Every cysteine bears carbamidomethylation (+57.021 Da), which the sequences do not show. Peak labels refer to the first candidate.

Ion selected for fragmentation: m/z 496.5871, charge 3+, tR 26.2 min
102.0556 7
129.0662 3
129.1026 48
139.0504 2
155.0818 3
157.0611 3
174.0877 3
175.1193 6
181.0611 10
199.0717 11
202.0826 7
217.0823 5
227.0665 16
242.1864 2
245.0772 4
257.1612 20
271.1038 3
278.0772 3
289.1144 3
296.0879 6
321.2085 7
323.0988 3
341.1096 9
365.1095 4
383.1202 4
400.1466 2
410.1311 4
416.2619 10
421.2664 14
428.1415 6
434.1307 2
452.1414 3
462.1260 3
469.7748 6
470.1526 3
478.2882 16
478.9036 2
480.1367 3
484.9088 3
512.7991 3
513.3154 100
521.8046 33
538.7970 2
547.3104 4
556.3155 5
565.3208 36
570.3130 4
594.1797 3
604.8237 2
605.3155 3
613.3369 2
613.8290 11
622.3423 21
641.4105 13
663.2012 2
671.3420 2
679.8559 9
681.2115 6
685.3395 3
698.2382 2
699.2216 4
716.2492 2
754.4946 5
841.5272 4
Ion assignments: y1 +R (175.1193), y4 +GLA (416.2619), y5 +P (513.3154), y5^2 (257.1612), y6 +K (641.4105), y6^2 (321.2085), y7 +L (754.4946), y8 +S (841.5272), y8^2 (421.2664), y9^2 +N (478.2882), y10^2 +S (521.8046), y11^2 +S (565.3208), y12^2 +N (622.3423), y13^2 +D (679.8559), b2 +ED (245.0772), y9-NH3^2 (469.7748), y10-H2O^2 (512.7991), y11-H2O^2 (556.3155), y12-H2O^2 (613.3369), y12-NH3^2 (613.8290), y13-NH3^2 (671.3420), b2-H2O (227.0665), b3-H2O (341.1096), b4-H2O (428.1415), b7-H2O (716.2492), a1 (102.0556), a2 (217.0823), int PG (155.0818), int NS-CO (174.0877), int NS (202.0826), int LK (242.1864), int NSS-H2O (271.1038), int NSS (289.1144)
Potential peptides:
1) EDNSSNSLKPGLAR, almost certain
Modifications: none
Share of listed intensity explained: 72%
Bond coverage: 11 of 13
Protein: Transcription regulator protein BACH2 (BACH2, Q9BYV9)
Species: Homo sapiens

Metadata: The material is from Homo sapiens. Cleaved with trypsin. Fragmentation technique: HCD.